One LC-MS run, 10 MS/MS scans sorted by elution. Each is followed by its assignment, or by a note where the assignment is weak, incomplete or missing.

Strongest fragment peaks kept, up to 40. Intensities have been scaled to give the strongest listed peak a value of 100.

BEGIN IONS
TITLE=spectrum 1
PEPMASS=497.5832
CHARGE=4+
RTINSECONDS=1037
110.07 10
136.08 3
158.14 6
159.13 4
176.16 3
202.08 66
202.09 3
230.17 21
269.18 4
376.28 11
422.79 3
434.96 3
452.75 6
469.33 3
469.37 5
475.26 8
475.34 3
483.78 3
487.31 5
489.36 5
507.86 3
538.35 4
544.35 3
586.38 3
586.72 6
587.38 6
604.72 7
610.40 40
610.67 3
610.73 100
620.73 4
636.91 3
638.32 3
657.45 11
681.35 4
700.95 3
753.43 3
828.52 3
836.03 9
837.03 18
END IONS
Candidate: K[TMT6plex]K[TMT6plex]EEK[TMT6plex]PALK[TMT6plex] (confidence 0.50); else [TMT6plex]-KK[TMT6plex]EEK[TMT6plex]PALK[TMT6plex] (confidence 0.40)
Fragment matches under the best match: y1 +K[TMT6plex] 376.28, y2 +L 489.36, y4 +PA 657.45, y5^2+ +K[TMT6plex] 507.86, y7^2+ +EE 636.91, b3^2+ +K[TMT6plex]K[TMT6plex]E 422.79, b4^2+ +E 487.31, whole tag 230.17

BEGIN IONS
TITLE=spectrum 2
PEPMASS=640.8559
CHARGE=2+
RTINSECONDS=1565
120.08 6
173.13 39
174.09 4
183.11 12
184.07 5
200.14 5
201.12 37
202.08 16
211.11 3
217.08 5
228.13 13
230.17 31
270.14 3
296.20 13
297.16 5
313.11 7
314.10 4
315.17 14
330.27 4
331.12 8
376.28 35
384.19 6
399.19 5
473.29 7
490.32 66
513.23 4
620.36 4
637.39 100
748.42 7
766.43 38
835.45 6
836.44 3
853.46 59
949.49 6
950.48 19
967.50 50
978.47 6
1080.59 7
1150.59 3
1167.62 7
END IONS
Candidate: ISINSEFNK[TMT6plex] (confidence 0.99)
Modified residues: a TMT 6/10/11-plex tag on K9 | Intensity explained: 95% | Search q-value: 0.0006 | Stretches of unproven order: none
Fragment matches: y1 +K[TMT6plex] 376.28, y2 +N 490.32, y3 +F 637.39, y4 +E 766.43, y5 +S 853.46, y6 +N 967.50, y7 +I 1080.59, y8 +S 1167.62, b2 +IS 201.12, y2-NH3 473.29, y3-NH3 620.36, y4-H2O 748.42, y5-H2O 835.45, y5-NH3 836.44, y6-H2O 949.49, y6-NH3 950.48, y8-NH3 1150.59, b2-H2O 183.11, b3-H2O 296.20, a2 173.13, int NS-CO 174.09, int NS-H2O 184.07, int IN-CO 200.14, int NS 202.08, int SE 217.08, int IN 228.13, int SIN-H2O 297.16, int NSE-H2O 313.11, int SIN 315.17, int NSE 331.12, F immonium 120.08, whole tag 230.17

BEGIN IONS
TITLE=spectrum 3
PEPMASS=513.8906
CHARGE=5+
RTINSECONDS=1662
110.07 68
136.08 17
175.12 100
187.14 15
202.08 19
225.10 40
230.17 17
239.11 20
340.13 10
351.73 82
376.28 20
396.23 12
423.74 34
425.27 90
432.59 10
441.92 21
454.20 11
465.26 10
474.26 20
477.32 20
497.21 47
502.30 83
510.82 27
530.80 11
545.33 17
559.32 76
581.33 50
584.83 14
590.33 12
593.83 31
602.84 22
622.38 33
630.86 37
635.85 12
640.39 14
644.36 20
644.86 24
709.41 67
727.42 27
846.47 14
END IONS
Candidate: unknown

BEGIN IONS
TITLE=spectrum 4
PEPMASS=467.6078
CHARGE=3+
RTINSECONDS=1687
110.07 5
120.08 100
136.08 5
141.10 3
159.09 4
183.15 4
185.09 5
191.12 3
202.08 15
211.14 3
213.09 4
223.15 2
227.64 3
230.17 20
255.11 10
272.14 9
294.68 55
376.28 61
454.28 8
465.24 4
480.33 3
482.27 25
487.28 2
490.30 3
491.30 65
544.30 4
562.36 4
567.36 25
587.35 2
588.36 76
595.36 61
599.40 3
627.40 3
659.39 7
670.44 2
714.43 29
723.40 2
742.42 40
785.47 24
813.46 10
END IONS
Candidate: DRPIIFAPDK[TMT6plex] (confidence 0.99)
Modified residues: a TMT 6/10/11-plex tag on K10 | Intensity explained: 91% | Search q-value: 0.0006 | Stretches of unproven order: D1-R2, P3-I4
Fragment matches: y1 +K[TMT6plex] 376.28, y2 +D 491.30, y3 +P 588.36, y3^2+ 294.68, y4 +A 659.39, b2 +DR 272.14, b4 +PI 482.27, b5 +I 595.36, b6 +F 742.42, b7 +A 813.46, b2-NH3 255.11, b4-NH3 465.24, a4 454.28, a5 567.36, a6 714.43, a7 785.47, int PI-CO 183.15, int PD-CO 185.09, int PI 211.14, int PD 213.09, int RPII 480.33, F immonium 120.08, whole tag 230.17

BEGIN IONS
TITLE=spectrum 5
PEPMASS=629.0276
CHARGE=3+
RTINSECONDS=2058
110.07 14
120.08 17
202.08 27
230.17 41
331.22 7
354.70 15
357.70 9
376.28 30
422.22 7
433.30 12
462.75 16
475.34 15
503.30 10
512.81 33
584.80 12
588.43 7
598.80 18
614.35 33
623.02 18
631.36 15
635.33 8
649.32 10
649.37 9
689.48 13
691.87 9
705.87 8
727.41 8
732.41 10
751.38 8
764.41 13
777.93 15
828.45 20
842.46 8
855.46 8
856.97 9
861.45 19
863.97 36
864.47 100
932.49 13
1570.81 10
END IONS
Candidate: [TMT6plex]-TTAQTEALETIVK[TMT6plex] with a sodium ion in place of a proton (+21.982 Da) (unlocalised) (confidence 0.90)
Fragment matches: y1 +K[TMT6plex] 376.28, y2 +V 475.34, y3 +I 588.43, y4 +T 689.48, y7^2+ +ALE[Cation:Na] 512.81, y11^2+ 727.41, y12^2+ +T 777.93, b1 +[TMT6plex]-T 331.22, b3 +TA 503.30, b4 +Q 631.36, b5 +T 732.41, b6 +E 861.45, b7 +A 932.49, precursor-H2O^3+ 623.02, whole tag 230.17

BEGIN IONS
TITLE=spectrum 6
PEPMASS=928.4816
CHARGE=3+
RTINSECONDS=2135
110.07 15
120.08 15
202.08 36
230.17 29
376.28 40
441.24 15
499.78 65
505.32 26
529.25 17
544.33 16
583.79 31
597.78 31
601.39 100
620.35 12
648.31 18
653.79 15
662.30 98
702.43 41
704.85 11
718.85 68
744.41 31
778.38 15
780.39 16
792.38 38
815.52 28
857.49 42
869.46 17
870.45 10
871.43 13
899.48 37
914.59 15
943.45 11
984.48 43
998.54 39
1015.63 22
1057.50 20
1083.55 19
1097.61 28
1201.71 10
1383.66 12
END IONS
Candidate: [TMT6plex]-SNLGPSNVVFGVGGN[Deamidated]AVNSYN[Deamidated]EK[TMT6plex] (confidence 0.85); else [TMT6plex]-SNLGPSNVVFGVGGN[Deamidated]AVN[Deamidated]SYNEK[TMT6plex] (confidence 0.15)
Modified residues: a TMT 6/10/11-plex tag on the N-terminus, deamidation on N15, deamidation on N21 and a TMT 6/10/11-plex tag on K23 | Intensity explained: 28% | Stretches of unproven order: S1-L3, G4-N7, F10-V12, G13-A16, S19-Y20
Fragment matches under the best match: y1 +K[TMT6plex] 376.28, y2 +E 505.32, y3 +N[Deamidated] 620.35, y5 +SY 870.45, y6 +N 984.48, y7 +V 1083.55, y11 1383.66, b3 +[TMT6plex]-SNL 544.33, b7 899.48, b8 +V 998.54, b9 +V 1097.61, F immonium 120.08, whole tag 230.17

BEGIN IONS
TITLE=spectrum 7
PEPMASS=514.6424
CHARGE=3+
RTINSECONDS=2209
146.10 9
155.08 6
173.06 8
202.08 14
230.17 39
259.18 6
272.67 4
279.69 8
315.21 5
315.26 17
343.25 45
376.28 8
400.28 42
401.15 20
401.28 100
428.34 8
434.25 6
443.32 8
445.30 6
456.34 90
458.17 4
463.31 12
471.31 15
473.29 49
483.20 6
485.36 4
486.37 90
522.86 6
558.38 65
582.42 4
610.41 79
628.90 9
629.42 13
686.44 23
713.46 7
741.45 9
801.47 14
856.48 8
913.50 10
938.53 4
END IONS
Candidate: [TMT6plex]-IIPGMDGALS[Dehydrated]K[TMT6plex] (confidence 0.45)
Fragment matches: y1 +K[TMT6plex] 376.28, y2 +S[Dehydrated] 445.30, y3 +L 558.38, y3^2+ 279.69, y4 +A 629.42, y4^2+ 315.21, y5 +G 686.44, y6 +D 801.47, b1 +[TMT6plex]-I 343.25, b2 +I 456.34, b4 +PG 610.41, b5 +M 741.45, b6 +D 856.48, b7 +G 913.50, a1 315.26, a2 428.34, a4 582.42, a5 713.46, int PG 155.08, int DG 173.06, int PGMD 401.15, int PGMDG 458.17, whole tag 230.17

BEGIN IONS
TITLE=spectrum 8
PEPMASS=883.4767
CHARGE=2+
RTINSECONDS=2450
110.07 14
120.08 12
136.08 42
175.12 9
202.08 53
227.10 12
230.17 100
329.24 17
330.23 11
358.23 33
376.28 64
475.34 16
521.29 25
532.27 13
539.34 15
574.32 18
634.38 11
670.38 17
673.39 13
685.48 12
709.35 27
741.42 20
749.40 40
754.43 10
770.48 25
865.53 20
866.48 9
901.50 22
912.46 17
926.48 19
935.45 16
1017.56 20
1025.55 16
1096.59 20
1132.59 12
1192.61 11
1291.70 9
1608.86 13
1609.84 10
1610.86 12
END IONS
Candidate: [TMT6plex]-QYIDYLAMYK[TMT6plex] (confidence 0.90)
Modified residues: a TMT 6/10/11-plex tag on the N-terminus and a TMT 6/10/11-plex tag on K10 | Intensity explained: 54% | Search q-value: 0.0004 | Stretches of unproven order: none
Fragment matches: y1 +K[TMT6plex] 376.28, y2 +Y 539.34, y3 +M 670.38, y4 +A 741.42, y6 +YL 1017.56, y7 +D 1132.59, b1 +[TMT6plex]-Q 358.23, b2 +Y 521.29, b3 +I 634.38, b4 +D 749.40, b5 +Y 912.46, b6 +L 1025.55, b7 +A 1096.59, a1 330.23, Y immonium 136.08, whole tag 230.17

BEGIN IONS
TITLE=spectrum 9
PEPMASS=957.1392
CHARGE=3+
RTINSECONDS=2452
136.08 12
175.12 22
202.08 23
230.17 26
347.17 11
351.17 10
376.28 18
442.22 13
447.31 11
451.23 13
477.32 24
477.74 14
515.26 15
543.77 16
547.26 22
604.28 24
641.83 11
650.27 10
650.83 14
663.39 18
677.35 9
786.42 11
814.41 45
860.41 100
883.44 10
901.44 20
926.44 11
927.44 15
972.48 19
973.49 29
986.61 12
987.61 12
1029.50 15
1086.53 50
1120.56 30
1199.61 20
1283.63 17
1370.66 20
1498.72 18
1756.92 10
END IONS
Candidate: [TMT6plex]-DSN[Deamidated]GPISAGGITAGASYFIPLSSEGDR (confidence 0.95)
Modified residues: a TMT 6/10/11-plex tag on the N-terminus and deamidation on N3 | Intensity explained: 66% | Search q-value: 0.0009 | Stretches of unproven order: D1-N3, P5-I6, T12-A13, G14-A15, P20-L21, S22-E24, G25-D26
Fragment matches: y1 +R 175.12, y3 +GD 347.17, y6 +SSE 650.27, y8 +PL 860.41, y9 +I 973.49, y10 +F 1120.56, y11 +Y 1283.63, y12 +S 1370.66, y14 +GA 1498.72, b3 +[TMT6plex]-DSN[Deamidated] 547.26, b4 +G 604.28, b6 +PI 814.41, b7 +S 901.44, b8 +A 972.48, b9 +G 1029.50, b10 +G 1086.53, b11 +I 1199.61, b7-H2O 883.44, a6 786.42, Y immonium 136.08, whole tag 230.17

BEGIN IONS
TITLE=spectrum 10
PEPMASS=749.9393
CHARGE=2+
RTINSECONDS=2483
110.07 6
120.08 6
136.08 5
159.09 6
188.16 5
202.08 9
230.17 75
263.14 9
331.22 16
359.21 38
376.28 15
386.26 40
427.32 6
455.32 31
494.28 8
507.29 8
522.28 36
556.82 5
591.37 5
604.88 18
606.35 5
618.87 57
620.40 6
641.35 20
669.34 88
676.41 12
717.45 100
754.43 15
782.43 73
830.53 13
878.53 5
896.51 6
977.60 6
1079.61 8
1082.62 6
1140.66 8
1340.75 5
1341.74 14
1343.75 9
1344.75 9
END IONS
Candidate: [TMT6plex]-EYFIPK[TMT6plex]PF (confidence 0.99)
Modified residues: a TMT 6/10/11-plex tag on the N-terminus and a TMT 6/10/11-plex tag on K6 | Intensity explained: 76% | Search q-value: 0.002 | Stretches of unproven order: P7-F8
Fragment matches: y2 +PF 263.14, y3 +K[TMT6plex] 620.40, y4 +P 717.45, y5 +I 830.53, y6 +F 977.60, y7 +Y 1140.66, b1 +[TMT6plex]-E 359.21, b2 +Y 522.28, b3 +F 669.34, b4 +I 782.43, b6^2+ +PK[TMT6plex] 618.87, a1 331.22, a2 494.28, a3 641.35, a4 754.43, int PK[TMT6plex]-CO 427.32, int PK[TMT6plex] 455.32, F immonium 120.08, Y immonium 136.08, whole tag 230.17

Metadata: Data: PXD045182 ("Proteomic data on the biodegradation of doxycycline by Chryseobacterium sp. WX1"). Sample species: Chryseobacterium sp. P567. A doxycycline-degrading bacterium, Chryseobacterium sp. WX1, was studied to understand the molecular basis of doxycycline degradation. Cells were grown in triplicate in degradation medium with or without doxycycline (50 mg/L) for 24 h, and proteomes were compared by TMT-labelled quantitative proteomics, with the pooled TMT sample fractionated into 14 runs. The sample: strain: WX1; material: cells; time: 24 h; medium: doxycycline degradation medium. The proteins underwent trypsin digestion. These are HCD spectra acquired on Orbitrap Exploris 480.